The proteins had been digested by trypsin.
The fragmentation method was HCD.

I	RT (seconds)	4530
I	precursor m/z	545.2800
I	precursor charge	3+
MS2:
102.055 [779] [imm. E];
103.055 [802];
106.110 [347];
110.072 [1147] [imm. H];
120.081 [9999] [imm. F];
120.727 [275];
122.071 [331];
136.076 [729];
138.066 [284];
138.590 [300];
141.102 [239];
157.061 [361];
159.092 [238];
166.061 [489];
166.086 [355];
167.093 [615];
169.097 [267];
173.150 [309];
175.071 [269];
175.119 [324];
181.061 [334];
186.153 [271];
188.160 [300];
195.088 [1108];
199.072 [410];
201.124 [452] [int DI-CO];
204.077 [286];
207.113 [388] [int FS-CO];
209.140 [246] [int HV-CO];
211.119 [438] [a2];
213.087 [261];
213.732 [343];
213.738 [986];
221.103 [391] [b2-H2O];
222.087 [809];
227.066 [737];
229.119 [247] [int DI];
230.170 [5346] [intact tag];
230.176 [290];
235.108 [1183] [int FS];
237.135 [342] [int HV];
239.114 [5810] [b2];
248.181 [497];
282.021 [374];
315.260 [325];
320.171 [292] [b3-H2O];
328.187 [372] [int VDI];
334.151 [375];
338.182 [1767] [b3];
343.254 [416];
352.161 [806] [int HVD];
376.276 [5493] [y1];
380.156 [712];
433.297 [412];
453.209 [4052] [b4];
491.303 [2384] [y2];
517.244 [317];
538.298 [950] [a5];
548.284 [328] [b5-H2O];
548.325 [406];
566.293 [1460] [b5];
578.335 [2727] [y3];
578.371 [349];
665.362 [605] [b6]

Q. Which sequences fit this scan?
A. THVDIVEDFSDK[+229.1629] (prob. 0.99)

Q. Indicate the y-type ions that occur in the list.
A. y1, y2 and y3.

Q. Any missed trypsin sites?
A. Missed sites: 0.